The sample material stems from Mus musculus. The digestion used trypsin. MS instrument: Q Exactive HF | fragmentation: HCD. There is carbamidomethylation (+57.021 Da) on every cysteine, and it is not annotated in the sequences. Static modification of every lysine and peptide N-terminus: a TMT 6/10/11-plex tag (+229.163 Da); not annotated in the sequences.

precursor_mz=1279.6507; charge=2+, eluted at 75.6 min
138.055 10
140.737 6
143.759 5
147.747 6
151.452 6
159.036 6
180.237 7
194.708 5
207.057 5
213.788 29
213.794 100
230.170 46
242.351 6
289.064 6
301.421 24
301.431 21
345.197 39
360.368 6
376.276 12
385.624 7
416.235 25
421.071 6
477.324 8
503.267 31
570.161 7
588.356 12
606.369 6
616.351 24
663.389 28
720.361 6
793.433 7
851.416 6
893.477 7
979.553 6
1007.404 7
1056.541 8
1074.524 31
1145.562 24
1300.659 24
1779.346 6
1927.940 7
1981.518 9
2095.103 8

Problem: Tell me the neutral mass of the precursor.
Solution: The value is 2557.287 Da, the product of (m/z − 1.00728) and 2.

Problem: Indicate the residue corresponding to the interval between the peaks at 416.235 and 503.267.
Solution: The residue matching the gap of 87.032 is serine (S), residue mass 87.032.

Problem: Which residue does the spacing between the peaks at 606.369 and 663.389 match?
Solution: Difference 57.020, in line with glycine (G) (residue mass 57.021).

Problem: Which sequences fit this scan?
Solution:
- DASLTNQDALPFYTEGETK (90%)

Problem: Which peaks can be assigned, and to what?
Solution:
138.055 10 unknown
140.737 6 unknown
143.759 5 unknown
147.747 6 unknown
151.452 6 unknown
159.036 6 unknown
180.237 7 unknown
194.708 5 unknown
207.057 5 unknown
213.788 29 unknown
213.794 100 unknown
230.170 46 intact tag
242.351 6 unknown
289.064 6 unknown
301.421 24 unknown
301.431 21 unknown
345.197 39 b1
360.368 6 unknown
376.276 12 y1
385.624 7 unknown
416.235 25 b2
421.071 6 unknown
477.324 8 y2
503.267 31 b3
570.161 7 unknown
588.356 12 y3-H2O
606.369 6 y3
616.351 24 b4
663.389 28 y4
720.361 6 unknown
793.433 7 unknown
851.416 6 unknown
893.477 7 y6
979.553 6 unknown
1007.404 7 unknown
1056.541 8 y7
1074.524 31 b8
1145.562 24 b9
1300.659 24 y9
1779.346 6 unknown
1927.940 7 unknown
1981.518 9 unknown
2095.103 8 unknown

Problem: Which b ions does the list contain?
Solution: b1, b2, b3, b4, b8 and b9.

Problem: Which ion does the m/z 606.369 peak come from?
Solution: m/z 606.369 represents y3, namely the last 3 residues (ETK), charge 1+.

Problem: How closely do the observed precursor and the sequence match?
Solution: From the calculated m/z, 1279.6550, an error of -3.3 ppm follows.

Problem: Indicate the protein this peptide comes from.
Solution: Microtubule-actin cross-linking factor 1, isoforms 1/2/3/4 (Macf1, Q9QXZ0), residues 3025 to 3043.